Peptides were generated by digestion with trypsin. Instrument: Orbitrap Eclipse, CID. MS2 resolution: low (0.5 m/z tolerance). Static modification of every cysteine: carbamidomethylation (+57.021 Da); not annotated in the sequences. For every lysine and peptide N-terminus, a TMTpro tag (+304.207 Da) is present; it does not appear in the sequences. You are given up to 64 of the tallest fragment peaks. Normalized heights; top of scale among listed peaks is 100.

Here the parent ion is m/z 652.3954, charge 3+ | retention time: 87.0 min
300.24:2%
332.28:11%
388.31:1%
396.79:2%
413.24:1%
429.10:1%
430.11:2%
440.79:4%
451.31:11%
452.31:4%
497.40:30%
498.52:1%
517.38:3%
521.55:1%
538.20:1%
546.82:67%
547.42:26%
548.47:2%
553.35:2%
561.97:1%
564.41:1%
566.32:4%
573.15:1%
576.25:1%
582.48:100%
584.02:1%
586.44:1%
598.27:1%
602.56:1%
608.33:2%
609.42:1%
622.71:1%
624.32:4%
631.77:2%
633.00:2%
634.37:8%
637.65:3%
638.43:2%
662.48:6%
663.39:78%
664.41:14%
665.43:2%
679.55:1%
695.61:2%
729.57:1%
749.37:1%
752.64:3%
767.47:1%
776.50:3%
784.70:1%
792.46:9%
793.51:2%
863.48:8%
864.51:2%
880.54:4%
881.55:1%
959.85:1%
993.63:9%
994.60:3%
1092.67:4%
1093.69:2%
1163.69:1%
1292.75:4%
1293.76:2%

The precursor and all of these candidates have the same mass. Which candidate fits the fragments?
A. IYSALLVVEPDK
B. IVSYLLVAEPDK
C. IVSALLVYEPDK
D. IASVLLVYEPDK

Answer: B
Per candidate, the matched b and y ions number 8 for A, 15 for B, 10 for C and 10 for D.

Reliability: near certain, 99%
Peak assignments:
332.28,y3++
440.79,b5++
451.31,y1
452.31,y1 13C
497.40,b6++
517.38,b2
546.82,b7++
566.32,y2
582.48,b8++
663.39,y3
664.41,y3 13C
695.61,b10++
792.46,y4
793.51,y4 13C
863.48,y5
864.51,y5 13C
880.54,b5
881.55,b5 13C
993.63,b6
994.60,b6 13C
1092.67,b7
1093.69,b7 13C
1163.69,b8
1292.75,b9
1293.76,b9 13C